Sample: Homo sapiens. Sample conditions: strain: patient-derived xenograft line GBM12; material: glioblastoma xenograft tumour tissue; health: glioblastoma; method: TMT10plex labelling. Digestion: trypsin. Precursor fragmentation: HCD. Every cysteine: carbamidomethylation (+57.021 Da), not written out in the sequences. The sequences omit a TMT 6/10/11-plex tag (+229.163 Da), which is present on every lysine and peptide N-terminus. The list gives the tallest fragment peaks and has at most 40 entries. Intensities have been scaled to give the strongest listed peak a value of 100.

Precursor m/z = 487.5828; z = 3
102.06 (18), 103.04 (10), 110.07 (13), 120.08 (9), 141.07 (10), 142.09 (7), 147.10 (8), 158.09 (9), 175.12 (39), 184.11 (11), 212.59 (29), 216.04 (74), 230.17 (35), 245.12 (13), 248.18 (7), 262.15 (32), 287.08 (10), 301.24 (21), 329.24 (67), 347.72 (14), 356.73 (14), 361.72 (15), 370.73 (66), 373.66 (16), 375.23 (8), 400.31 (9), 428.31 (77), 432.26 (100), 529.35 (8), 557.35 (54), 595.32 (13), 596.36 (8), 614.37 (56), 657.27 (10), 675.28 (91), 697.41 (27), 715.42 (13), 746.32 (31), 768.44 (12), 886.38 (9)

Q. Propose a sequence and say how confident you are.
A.
1) VVEGTAY[Phospho]GLSR [0.99]

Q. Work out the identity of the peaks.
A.
175.12 y1
262.15 y2
375.23 y3
432.26 y4
675.28 y5
746.32 y6
373.66 y6²⁺
329.24 b1
428.31 b2
557.35 b3
614.37 b4
715.42 b5
158.09 y1-NH3
245.12 y2-NH3
657.27 y5-H2O
886.38 y8-H2O
596.36 b4-H2O
697.41 b5-H2O
768.44 b6-H2O
301.24 a1
400.31 a2
529.35 a3
102.06 imm E
216.04 imm Y(ph)
230.17 intact tag